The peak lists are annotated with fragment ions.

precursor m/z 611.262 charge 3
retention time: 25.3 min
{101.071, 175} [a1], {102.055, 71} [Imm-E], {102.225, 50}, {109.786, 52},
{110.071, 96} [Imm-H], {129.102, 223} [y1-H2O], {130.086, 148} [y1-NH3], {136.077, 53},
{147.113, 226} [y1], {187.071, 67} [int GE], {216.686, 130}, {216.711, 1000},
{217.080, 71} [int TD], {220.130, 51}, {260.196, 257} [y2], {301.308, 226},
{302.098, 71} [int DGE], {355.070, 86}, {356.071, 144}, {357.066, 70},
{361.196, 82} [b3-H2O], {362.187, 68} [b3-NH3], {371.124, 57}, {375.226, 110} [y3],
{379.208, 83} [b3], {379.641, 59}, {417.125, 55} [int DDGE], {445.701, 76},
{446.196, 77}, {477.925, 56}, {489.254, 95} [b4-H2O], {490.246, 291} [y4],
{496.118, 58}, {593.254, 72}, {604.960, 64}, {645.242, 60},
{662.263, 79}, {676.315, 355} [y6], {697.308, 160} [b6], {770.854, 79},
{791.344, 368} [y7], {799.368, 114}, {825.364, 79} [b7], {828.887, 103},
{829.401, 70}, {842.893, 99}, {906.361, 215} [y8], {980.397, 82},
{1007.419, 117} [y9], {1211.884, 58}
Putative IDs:
- QLHQSCQTDDGEDDLK	99%
Modified residues: none; Elemental formula: C72H114N22O32S; Monoisotopic mass: 1830.7690 Da; Cleavages seen: 10 of 15; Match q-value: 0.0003; Protein: COP9 signalosome complex subunit 2 (Cops2, P61202); Protein's organism: Mus musculus; Precursor neutral mass: 1830.764 Da

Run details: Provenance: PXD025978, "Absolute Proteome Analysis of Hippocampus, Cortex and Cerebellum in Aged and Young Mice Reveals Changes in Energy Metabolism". Sampled organism(s): Mus musculus. Protease: trypsin. Fragmentation was carried out by HCD, with Q Exactive HF as the instrument.